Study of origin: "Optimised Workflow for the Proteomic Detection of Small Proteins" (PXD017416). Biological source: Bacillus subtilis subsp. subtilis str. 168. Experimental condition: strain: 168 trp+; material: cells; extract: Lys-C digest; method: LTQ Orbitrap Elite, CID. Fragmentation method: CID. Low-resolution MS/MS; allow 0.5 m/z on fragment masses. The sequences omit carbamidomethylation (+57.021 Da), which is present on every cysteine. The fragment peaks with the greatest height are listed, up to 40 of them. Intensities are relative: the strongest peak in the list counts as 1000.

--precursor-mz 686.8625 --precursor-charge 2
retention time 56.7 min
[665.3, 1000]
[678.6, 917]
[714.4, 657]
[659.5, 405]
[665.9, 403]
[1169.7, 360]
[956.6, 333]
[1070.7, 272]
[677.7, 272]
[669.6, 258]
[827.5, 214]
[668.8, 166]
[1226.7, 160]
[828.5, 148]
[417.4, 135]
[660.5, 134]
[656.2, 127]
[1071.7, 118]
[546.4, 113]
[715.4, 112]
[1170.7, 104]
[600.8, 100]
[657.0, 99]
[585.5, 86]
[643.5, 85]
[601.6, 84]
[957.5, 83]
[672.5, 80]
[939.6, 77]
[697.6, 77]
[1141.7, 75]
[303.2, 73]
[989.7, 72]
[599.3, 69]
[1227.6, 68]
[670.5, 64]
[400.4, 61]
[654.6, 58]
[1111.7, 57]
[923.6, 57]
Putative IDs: {"[+43.0058]-AIRTNDIENVGK": 0.75, "something else": 0.25}
Annotated peaks:
303.2	y3+
400.4	y4-NH3+
417.4	y4+
546.4	y5+
585.5	b10++
599.3	b5+
659.5	y6+
660.5	y6+ isotope
714.4	b6+
715.4	b6+ isotope
827.5	b7+
828.5	b7+ isotope
939.6	b8-NH3+
956.6	b8+
957.5	b8+ isotope
989.7	y9+
1070.7	b9+
1071.7	b9+ isotope
1141.7	a10+
1169.7	b10+
1170.7	b10+ isotope
1226.7	b11+
1227.6	b11+ isotope